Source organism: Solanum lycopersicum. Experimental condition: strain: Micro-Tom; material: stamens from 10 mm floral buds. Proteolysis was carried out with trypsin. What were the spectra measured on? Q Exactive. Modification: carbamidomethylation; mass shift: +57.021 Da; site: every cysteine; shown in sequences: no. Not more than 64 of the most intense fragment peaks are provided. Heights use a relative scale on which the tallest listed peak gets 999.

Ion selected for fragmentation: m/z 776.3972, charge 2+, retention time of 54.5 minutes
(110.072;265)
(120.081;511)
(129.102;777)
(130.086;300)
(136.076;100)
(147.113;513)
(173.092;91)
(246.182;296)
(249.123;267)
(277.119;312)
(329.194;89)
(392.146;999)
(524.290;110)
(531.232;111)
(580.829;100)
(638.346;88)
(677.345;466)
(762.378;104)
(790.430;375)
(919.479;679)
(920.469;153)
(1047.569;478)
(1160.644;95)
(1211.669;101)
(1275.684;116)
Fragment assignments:
y1 147.11
y2 246.18
y7 677.35
y8 790.43
y9 919.48
y10 1047.57
y10^2 524.29
y11 1160.64
y11^2 580.83
y12 1275.68
y12^2 638.35
b2 277.12
b3 392.15
b6 762.38
y1-H2O 129.10
y1-NH3 130.09
a2 249.12
immonium F 120.08
Call: FEDLKELGSESAVK, 0.99
Modifications: none | Chemical formula: C68H110N16O25 | Intensity explained: 88% | Backbone bonds with an ion: 8 of 13 | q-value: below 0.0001 | Source protein: Obg-like ATPase 1 (LOC101266277, A0A3Q7EY39) | Observed mass: 1550.780 Da